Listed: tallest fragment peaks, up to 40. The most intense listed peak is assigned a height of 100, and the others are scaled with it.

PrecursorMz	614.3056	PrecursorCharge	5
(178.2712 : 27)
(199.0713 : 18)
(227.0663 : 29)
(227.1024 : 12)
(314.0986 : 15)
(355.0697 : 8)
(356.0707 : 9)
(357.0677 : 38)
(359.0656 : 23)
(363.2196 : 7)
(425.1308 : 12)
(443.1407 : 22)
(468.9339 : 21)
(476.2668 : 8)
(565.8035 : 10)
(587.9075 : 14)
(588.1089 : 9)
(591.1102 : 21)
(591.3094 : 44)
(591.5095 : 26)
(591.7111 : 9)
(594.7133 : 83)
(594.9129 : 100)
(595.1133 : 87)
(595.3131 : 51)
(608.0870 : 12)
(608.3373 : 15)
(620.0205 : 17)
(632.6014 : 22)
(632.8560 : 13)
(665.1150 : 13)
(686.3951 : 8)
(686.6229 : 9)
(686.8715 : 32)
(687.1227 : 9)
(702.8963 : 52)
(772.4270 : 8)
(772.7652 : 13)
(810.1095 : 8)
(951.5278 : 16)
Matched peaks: nothing assigned
Proposed sequence: no reliable match
Measured neutral mass: 3066.492 Da

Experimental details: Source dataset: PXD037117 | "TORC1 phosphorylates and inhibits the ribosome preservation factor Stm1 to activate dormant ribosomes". Species in the dataset: Saccharomyces cerevisiae and Homo sapiens. Experimental condition: extract: phosphopeptides (Fe(III)-IMAC enrichment). The experiment used Orbitrap Fusion Lumos as its mass spectrometer.